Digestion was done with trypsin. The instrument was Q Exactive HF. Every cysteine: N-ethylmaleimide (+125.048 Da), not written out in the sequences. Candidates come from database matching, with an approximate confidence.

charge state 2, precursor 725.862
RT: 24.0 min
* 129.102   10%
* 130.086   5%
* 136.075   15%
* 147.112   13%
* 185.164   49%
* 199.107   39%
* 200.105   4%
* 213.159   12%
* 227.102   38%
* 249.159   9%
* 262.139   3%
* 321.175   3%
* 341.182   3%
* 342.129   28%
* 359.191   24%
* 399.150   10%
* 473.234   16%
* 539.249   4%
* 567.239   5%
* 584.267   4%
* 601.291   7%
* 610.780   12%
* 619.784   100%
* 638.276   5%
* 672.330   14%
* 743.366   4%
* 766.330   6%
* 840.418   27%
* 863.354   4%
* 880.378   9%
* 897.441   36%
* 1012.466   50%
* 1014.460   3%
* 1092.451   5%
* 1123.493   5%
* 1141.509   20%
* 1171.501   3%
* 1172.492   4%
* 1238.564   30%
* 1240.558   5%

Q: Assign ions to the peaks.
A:
- y1, 147.11
- y2, 262.14
- y3, 359.19
- y4, 473.23
- y5, 601.29
- y6, 672.33
- y7, 743.37
- y8, 840.42
- y9, 897.44
- y10, 1012.47
- y11, 1141.51
- y12, 1238.56
- y12^2+, 619.78
- b2, 213.16
- y1-H2O, 129.10
- y1-NH3, 130.09
- y3-H2O, 341.18
- y5-NH3, 584.27
- y11-H2O, 1123.49
- y12-H2O^2+, 610.78
- a2, 185.16
- PE-CO internal, 199.11
- PE internal, 227.10
- PED internal, 342.13
- PEDG internal, 399.15
- PEDGPA internal, 567.24

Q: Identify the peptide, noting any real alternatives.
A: {"VIPEDGPAAQNPDK": 0.99}

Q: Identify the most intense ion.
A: What appears at m/z 619.784 is y12^2+, namely the last 12 residues (PEDGPAAQNPDK), charge 2+.

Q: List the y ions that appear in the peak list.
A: y1, y2, y3, y4, y5, y6, y7, y8, y9, y10, y11 and y12.

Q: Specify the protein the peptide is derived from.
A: 2-oxoglutarate dehydrogenase complex component E1 (Ogdh, Q5XI78), residues 884 to 897; the same sequence is also encoded elsewhere (other genes: 1).